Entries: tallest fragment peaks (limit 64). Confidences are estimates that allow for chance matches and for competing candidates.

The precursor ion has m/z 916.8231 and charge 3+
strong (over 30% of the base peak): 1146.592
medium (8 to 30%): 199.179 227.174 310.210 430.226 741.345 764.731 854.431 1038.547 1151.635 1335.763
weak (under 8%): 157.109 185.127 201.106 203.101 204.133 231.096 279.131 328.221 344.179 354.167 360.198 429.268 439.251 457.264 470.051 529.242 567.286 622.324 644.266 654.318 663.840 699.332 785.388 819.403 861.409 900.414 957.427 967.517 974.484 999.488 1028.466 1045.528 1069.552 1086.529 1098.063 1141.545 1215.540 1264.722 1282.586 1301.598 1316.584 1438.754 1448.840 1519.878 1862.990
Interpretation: LLTEPGSGMVDEALAILAILSSHPEGK, firm, 99%
Elemental formula: C121H202N30O40S | Theoretical neutral mass: 2747.4415 Da | Error: +2.2 ppm | Backbone bonds with an ion: 19 of 26 | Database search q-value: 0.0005 | Order taken from the database: S7-M9, V10-E12, P24-E25, G26-K27
Marked peaks: AL internal = 185.127 | a(2) = 199.179 | TE-CO internal = 203.101 | y(2) = 204.133 | b(2) = 227.174 | TE internal = 231.096 | b(3)-H2O = 310.210 | b(3) = 328.221 | LTE internal = 344.179 | a(4) = 429.268 | y(4) = 430.226 | b(4)-H2O = 439.251 | b(4) = 457.264 | PGSGMV internal = 529.242 | y(5) = 567.286 | y(6) = 654.318 | y(7) = 741.345 | y(8) = 854.431 | y(9) = 967.517 | y(10) = 1038.547 | y(21)(2+) = 1069.552 | y(22)(2+) = 1098.063 | y(23)(2+) = 1146.592 | y(11) = 1151.635 | y(12) = 1264.722 | b(13)-H2O = 1282.586 | y(13) = 1335.763 | y(14) = 1448.840 | y(15) = 1519.878 | y(18) = 1862.990

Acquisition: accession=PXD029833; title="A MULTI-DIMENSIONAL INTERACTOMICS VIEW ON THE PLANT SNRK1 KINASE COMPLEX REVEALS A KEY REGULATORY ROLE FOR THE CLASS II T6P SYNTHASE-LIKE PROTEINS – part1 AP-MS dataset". Material from Arabidopsis thaliana was analysed. Cleaved with trypsin.